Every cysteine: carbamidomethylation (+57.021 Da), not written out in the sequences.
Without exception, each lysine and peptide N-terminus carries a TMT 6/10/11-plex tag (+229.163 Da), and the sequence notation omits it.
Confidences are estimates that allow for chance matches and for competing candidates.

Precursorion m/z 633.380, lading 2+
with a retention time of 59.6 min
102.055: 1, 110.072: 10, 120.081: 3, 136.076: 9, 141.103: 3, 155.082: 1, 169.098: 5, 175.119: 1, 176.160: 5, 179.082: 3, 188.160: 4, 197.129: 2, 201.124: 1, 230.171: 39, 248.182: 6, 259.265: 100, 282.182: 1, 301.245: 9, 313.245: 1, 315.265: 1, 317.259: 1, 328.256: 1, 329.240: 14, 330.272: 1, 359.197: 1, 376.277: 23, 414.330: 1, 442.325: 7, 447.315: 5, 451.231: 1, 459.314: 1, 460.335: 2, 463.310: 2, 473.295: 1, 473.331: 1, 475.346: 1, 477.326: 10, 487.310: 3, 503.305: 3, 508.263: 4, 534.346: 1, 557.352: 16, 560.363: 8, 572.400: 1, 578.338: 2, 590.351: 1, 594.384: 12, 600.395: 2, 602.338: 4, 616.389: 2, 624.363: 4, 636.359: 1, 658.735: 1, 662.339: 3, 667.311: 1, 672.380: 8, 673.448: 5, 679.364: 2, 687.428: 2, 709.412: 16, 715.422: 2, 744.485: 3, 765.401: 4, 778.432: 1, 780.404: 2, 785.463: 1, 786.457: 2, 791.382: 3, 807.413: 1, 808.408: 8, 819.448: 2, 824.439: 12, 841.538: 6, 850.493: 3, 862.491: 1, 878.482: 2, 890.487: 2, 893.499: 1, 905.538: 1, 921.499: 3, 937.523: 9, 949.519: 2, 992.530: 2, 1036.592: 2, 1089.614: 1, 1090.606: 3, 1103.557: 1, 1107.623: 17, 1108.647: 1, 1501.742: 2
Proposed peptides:
- VLDAFDK	75%
Observed mass: 1264.745 Da
Ions assigned:
- immonium F, 120.081
- intact tag, 230.171
- a1, 301.245
- b1, 329.240
- y1, 376.277
- a2, 414.330
- b2, 442.325
- y2-H2O, 473.295
- b3, 557.352
- y4, 709.412
- y5-NH3, 807.413
- y5, 824.439
- a6, 862.491
- b6, 890.487
- y6, 937.523

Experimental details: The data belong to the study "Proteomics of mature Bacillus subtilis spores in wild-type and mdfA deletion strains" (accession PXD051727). Species: Bacillus subtilis PY79. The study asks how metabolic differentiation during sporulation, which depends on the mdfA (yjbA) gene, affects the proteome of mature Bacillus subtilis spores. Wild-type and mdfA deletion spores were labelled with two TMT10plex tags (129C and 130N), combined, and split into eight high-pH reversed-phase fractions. Sample details: strain: PY79; material: mature spores; extract: high pH reversed-phase peptide fraction; fraction: 3. Protein cleavage by trypsin. Instrument of acquisition: Orbitrap Fusion.